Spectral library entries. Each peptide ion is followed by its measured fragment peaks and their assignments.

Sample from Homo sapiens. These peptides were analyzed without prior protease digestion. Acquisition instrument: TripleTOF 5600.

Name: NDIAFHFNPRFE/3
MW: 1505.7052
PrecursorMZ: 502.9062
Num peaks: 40
110.074 161 imm H
120.083 104 imm F
185.056 47
201.123 71
230.077 240 b2
237.134 62
257.140 109 internal-FH-CO
268.110 52
281.112 164
284.123 48
285.132 204 internal-FH
298.139 90
309.107 71
338.165 72
343.161 104 b3
356.170 142 internal-AFH
367.136 86
381.173 46
403.156 125
497.235 46 parent-NH3^3
531.258 64 y4-NH3
548.283 417 y4
617.280 48
639.367 46
651.264 48
662.297 68
662.330 407 y5
809.396 854 y6
946.423 99
946.452 670 y7
946.482 125
1093.510 430 y8
1164.543 999 y9
1174.530 51
1277.642 723 y10
1392.676 268 y11
1402.652 190
1472.665 214
1488.662 63
1506.715 793 parent
Reliability: 99%